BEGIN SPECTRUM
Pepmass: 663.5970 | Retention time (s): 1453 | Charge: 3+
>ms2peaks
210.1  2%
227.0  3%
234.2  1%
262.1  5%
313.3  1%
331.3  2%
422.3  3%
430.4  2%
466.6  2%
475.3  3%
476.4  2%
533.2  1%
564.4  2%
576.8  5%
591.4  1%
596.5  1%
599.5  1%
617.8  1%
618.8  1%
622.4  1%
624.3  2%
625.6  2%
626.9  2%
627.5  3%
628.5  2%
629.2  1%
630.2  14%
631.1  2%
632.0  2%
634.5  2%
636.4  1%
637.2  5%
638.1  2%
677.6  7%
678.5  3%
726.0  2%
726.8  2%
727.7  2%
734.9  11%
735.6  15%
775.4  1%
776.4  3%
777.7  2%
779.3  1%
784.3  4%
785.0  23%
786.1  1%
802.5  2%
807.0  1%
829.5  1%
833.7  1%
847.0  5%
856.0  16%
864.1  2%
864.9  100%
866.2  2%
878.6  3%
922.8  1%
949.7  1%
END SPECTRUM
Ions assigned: 422.3 -> b3 | 475.3 -> y7^2 | 564.4 -> y4 | 626.9 -> y10^2 | 630.2 -> y15^3 | 677.6 -> y11^2 | 734.9 -> y12^2
Proposed sequence: TC[Carbamidomethyl]C[Carbamidomethyl]VDTTSDFHTC[Propionamide]QDK [0.65]
Observed mass: 1987.769 Da

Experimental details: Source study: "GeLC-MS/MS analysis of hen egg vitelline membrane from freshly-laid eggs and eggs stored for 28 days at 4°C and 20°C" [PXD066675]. The sample is from Gallus gallus. The proteins were cleaved with trypsin. These spectra were measured on LTQ Orbitrap Velos. The fragment scans are low resolution (about ±0.5 m/z).